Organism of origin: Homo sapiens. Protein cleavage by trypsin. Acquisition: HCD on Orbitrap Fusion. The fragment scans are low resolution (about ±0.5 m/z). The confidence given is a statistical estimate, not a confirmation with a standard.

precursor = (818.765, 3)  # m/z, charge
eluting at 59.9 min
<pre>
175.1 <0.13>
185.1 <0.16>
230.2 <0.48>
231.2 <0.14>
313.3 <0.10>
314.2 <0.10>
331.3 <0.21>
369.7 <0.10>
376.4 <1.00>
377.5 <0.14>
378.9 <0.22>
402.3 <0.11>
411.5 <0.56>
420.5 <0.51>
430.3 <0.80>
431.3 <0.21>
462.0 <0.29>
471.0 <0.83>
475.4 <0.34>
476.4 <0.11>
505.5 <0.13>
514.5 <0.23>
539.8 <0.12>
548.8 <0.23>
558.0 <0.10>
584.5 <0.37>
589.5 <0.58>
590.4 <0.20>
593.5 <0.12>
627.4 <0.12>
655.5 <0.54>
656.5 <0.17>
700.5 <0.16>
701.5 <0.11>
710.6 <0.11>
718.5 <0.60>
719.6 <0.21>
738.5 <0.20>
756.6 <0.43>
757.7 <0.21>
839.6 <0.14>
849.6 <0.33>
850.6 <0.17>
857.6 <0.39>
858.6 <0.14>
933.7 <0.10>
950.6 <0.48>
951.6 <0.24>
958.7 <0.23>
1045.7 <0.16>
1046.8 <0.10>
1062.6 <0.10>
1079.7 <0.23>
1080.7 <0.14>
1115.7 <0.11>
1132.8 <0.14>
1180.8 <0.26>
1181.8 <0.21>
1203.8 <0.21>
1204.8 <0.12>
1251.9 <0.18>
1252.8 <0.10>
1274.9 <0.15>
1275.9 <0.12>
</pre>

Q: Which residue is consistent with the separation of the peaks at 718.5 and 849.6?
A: Spacing 131.1 -> methionine (M), residue mass 131.0.

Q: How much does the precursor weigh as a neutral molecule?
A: M = (m/z − 1.00728) × 3 = 2453.273 Da.

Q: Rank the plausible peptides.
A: [TMT6plex]-TVPGATTTSSAATETMENVK[TMT6plex], firm, 99%

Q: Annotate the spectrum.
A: 331.3 b(1); 376.4 y(1); 377.5 y(1) M+1; 402.3 a(2); 430.3 b(2); 431.3 b(2) M+1; 475.4 y(2); 476.4 y(2) M+1; 558.0 b(10)-H2O 2+; 584.5 b(4); 589.5 y(3); 590.4 y(3) M+1; 593.5 b(11)-H2O 2+; 655.5 b(5); 656.5 b(5) M+1; 700.5 y(4)-H2O; 718.5 y(4); 719.6 y(4) M+1; 738.5 b(6)-H2O; 756.6 b(6); 757.7 b(6) M+1; 839.6 b(7)-H2O; 849.6 y(5); 850.6 y(5) M+1; 857.6 b(7); 858.6 b(7) M+1; 933.7 b(17) 2+ or y(6)-NH3; 950.6 y(6); 951.6 y(6) M+1; 958.7 b(8); 1045.7 b(9); 1046.8 b(9) M+1; 1062.6 y(19) 2+ or y(7)-NH3; 1079.7 y(7); 1080.7 y(7) M+1; 1132.8 b(10); 1180.8 y(8); 1181.8 y(8) M+1; 1203.8 b(11); 1204.8 b(11) M+1; 1251.9 y(9); 1252.8 y(9) M+1; 1274.9 b(12); 1275.9 b(12) M+1

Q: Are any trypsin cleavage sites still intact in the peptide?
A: None.

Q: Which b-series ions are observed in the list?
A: b1, b2, b4, b5, b6, b7, b8, b9, b10, b11 and b12.

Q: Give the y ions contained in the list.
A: y1, y2, y3, y4, y5, y6, y7, y8 and y9.